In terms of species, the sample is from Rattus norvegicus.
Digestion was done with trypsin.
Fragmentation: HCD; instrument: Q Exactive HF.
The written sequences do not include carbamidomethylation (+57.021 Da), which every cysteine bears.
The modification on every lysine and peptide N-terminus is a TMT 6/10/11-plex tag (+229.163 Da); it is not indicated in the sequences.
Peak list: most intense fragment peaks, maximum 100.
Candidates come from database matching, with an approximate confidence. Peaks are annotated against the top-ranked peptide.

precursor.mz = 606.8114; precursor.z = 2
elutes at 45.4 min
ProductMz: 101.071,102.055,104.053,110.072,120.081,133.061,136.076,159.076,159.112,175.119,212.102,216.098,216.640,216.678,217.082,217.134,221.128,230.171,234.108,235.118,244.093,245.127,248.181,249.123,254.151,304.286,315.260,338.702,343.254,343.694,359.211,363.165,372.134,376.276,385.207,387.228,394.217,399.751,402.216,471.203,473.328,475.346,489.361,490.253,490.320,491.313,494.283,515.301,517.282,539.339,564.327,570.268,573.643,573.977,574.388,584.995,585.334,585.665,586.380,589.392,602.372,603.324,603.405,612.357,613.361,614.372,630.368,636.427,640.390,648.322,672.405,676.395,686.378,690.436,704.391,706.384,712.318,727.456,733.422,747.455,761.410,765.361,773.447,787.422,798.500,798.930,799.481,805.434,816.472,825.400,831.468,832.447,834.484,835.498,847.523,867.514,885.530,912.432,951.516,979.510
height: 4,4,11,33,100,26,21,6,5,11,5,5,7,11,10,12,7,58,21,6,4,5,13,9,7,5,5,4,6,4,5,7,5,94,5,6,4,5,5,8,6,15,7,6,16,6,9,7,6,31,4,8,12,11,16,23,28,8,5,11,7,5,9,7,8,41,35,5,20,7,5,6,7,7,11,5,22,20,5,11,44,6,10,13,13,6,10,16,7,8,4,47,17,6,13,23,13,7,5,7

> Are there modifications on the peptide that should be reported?
No modification to report.

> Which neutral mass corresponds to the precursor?
(m/z − 1.00728) × 2 = 1211.608 Da.

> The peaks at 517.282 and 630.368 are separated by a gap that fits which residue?
The gap amounts to 113.086; the matching residue is leucine or isoleucine (L/I) at residue mass 113.084.

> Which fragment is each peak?
133.061 [y(1)]; 234.108 [y(2)]; 359.211 [b(1)]; 517.282 [b(3)]; 630.368 [b(4)]; 761.410 [b(5)]; 832.447 [b(6)]; 979.510 [b(7)]; 216.098 [y(2)-H2O]; 217.082 [y(2)-NH3]; 363.165 [y(3)-H2O]; 612.357 [b(4)-H2O]; 602.372 [a(4)]; 951.516 [a(7)]; 102.055 [imm E]; 104.053 [imm M]; 120.081 [imm F]; 230.171 [whole tag]

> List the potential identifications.
ETGLMAFTN - very strong, 99%

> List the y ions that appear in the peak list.
y1 and y2.

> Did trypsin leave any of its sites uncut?
There are none.

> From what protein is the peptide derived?
Alpha-1-inhibitor 3 (A1i3, P14046), residues 661 to 669; the same sequence is also encoded elsewhere (other genes: 1).